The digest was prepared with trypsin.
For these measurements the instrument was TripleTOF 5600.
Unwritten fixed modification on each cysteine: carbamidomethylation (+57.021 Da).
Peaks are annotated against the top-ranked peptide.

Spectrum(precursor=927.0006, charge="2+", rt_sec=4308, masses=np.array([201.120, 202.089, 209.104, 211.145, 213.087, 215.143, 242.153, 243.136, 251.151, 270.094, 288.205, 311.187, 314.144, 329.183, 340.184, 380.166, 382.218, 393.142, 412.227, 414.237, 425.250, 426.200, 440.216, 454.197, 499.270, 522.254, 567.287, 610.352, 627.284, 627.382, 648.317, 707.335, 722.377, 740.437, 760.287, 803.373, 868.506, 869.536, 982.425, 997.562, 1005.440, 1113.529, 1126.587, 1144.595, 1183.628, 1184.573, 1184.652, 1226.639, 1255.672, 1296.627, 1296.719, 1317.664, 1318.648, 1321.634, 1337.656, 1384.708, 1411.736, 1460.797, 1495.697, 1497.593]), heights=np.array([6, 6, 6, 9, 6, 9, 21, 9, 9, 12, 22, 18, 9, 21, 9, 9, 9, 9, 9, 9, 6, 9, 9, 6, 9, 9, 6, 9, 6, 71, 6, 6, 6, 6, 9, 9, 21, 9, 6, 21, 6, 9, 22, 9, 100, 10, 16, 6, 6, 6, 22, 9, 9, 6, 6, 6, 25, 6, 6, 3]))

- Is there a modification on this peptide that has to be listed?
  No, none.

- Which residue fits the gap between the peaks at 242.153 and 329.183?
  That is a gap of 87.030, so it matches serine (S) (residue mass 87.032).

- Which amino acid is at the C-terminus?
  Residue: arginine (R).

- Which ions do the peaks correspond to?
  211.145 (IP internal), 242.153 (b2), 243.136 (LE internal), 288.205 (y2), 329.183 (b3), 610.352 (y5-NH3), 627.382 (y5), 997.562 (y9), 1113.529 (b11), 1183.628 (y11), 1226.639 (b12), 1296.719 (y12), 1411.736 (y13)

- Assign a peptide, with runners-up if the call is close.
  LQSLDLGEEGAIPLEIR
Match confidence: confident

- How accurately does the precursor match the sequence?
  The error is -4.1 ppm relative to the theoretical m/z of 927.0044.